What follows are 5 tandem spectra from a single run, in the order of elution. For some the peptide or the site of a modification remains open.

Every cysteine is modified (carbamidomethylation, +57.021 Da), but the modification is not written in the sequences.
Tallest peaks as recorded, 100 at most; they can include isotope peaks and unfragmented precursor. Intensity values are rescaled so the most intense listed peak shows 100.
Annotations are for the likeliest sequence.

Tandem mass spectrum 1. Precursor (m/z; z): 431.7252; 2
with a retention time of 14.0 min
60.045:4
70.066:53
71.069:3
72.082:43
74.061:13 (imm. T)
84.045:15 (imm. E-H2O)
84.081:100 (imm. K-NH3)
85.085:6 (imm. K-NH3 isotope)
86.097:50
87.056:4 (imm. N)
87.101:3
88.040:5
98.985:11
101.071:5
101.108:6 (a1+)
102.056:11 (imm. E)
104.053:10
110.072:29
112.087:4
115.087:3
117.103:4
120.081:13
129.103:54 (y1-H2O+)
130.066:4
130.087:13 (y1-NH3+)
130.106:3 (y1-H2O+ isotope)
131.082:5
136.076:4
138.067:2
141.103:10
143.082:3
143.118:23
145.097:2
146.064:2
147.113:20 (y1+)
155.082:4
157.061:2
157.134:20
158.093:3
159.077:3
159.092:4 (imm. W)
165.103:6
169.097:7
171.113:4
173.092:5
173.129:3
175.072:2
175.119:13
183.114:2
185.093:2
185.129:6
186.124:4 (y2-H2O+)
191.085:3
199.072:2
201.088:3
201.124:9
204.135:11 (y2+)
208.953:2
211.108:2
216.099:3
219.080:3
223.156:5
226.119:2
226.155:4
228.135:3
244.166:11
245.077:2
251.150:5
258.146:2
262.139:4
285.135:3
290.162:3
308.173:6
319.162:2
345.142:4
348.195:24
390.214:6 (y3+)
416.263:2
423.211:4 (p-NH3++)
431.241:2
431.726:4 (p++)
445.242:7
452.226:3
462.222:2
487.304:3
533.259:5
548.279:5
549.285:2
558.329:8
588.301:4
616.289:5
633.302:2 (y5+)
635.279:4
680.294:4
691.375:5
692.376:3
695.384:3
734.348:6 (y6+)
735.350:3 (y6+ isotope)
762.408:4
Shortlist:
1. KTNEWGK [90%]
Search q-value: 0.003 | Organism: Homo sapiens | Order not fixed by the main ion series: N3-E4

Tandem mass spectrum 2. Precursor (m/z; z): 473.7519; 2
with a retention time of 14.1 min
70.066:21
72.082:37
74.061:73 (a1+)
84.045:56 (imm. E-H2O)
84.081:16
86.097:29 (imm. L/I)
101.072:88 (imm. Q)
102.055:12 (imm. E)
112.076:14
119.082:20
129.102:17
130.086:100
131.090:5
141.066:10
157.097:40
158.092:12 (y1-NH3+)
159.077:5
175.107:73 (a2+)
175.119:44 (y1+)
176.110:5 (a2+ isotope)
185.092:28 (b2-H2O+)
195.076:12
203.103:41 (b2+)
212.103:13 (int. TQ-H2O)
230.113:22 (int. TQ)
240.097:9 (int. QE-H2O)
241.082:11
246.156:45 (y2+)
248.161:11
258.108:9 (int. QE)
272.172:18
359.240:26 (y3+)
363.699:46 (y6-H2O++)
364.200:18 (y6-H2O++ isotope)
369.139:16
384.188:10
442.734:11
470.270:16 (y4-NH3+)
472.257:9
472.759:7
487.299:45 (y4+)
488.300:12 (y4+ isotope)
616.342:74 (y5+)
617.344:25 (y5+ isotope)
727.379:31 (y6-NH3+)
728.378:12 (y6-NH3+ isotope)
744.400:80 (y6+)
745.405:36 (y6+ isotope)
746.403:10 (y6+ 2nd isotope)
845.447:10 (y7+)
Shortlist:
1. TTQEQLAR [99%]
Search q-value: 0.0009 | Organism: Homo sapiens | Order not fixed by the main ion series: none

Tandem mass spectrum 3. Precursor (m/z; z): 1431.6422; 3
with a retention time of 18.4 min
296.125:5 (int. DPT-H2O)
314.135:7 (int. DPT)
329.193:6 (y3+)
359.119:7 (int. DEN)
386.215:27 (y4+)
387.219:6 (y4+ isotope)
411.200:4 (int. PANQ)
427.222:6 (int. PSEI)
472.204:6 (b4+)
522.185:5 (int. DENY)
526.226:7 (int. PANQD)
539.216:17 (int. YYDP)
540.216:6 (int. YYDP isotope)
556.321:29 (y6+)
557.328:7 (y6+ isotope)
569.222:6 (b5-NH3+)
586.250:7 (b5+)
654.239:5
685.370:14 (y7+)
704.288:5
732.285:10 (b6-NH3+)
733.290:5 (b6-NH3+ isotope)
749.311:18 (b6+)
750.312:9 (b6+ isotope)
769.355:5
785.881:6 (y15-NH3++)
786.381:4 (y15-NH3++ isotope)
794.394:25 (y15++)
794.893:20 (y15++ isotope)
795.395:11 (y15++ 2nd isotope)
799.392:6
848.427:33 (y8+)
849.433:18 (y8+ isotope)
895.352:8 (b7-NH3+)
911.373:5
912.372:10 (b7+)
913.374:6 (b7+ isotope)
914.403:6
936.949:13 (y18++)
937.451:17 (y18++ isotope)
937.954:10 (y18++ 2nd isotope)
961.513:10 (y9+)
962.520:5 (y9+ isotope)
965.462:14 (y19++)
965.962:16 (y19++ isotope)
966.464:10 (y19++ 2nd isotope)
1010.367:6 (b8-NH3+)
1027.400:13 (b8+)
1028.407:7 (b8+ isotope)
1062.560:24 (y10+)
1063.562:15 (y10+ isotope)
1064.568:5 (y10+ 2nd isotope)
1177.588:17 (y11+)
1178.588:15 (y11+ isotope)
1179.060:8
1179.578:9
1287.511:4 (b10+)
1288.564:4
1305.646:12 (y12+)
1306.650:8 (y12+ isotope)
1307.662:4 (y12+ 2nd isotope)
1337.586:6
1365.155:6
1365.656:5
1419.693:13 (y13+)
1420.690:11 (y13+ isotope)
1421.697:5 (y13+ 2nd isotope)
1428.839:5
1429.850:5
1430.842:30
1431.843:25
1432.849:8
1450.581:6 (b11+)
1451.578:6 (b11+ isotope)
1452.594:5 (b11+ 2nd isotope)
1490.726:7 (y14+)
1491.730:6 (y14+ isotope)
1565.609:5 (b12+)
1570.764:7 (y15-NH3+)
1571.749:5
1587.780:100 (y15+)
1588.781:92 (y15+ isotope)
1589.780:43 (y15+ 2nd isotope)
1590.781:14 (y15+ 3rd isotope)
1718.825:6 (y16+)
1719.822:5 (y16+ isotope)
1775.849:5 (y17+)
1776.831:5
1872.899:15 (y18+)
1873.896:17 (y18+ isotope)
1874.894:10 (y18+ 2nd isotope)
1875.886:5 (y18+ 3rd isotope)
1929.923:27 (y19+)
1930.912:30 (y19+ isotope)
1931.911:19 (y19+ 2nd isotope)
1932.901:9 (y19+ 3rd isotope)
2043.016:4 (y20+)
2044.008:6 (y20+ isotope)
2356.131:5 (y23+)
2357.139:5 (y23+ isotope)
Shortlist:
1. NLDENYYDPYYDPTSSPSEIGPGMPANQDTIYEGIGGPR [99%]
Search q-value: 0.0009 | Organism: Homo sapiens | Order not fixed by the main ion series: N1-E4, P9-Y10, P13-S16, P17-E19, G34-I35, G37-R39

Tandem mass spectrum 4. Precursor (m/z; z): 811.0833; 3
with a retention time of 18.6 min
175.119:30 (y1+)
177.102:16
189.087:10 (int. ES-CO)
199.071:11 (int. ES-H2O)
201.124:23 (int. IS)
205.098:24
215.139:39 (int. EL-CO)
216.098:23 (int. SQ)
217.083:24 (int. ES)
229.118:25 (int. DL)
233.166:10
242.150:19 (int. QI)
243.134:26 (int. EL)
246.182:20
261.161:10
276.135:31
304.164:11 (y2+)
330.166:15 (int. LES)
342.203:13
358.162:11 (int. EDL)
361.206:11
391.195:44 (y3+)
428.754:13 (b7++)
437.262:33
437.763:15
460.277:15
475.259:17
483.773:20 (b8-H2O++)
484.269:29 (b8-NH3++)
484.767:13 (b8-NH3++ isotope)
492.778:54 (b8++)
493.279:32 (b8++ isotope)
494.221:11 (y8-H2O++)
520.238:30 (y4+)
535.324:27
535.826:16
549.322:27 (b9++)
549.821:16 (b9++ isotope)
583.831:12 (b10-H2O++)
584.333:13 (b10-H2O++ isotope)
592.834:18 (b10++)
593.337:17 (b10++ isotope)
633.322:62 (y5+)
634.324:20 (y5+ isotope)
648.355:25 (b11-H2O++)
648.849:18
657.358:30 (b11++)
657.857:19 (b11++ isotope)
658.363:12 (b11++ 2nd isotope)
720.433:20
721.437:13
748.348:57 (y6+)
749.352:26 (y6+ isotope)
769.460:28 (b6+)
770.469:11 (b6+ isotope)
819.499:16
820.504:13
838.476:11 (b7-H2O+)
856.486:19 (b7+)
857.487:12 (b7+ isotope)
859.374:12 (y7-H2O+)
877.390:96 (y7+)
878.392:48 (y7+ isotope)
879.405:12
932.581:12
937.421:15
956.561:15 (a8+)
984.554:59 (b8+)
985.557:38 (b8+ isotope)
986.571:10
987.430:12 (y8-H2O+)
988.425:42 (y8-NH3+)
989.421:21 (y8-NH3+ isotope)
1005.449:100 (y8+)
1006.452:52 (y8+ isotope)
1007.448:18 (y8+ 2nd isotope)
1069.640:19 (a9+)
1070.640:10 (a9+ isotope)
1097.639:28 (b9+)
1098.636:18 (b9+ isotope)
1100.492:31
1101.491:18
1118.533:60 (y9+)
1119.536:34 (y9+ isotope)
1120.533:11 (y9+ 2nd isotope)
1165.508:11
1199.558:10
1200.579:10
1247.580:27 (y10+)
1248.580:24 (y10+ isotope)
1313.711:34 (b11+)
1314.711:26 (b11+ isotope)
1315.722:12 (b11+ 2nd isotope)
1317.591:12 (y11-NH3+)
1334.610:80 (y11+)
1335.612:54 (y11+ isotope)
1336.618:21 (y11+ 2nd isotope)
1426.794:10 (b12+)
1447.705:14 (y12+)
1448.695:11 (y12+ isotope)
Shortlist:
1. KIRELESQISELQEDLESER [99%]
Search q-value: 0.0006 | Organism: Homo sapiens | Order not fixed by the main ion series: K1-E6

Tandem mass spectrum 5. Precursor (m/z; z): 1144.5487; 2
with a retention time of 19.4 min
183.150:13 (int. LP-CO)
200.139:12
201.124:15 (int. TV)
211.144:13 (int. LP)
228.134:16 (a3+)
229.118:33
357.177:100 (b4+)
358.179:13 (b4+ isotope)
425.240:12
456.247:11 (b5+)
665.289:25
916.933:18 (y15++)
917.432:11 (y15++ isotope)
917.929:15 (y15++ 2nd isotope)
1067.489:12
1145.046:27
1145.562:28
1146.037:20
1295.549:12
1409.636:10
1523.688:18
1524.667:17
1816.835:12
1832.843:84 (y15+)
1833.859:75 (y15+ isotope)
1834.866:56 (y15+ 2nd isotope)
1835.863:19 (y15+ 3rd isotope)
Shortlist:
1. [Acetyl]-AAATVGRDTLPEHWSYGVCR [60%]

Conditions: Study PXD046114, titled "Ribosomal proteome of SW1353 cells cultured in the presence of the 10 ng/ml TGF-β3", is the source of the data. This sample is of Homo sapiens origin. Protease used: trypsin. Spectrometer: Q Exactive HF.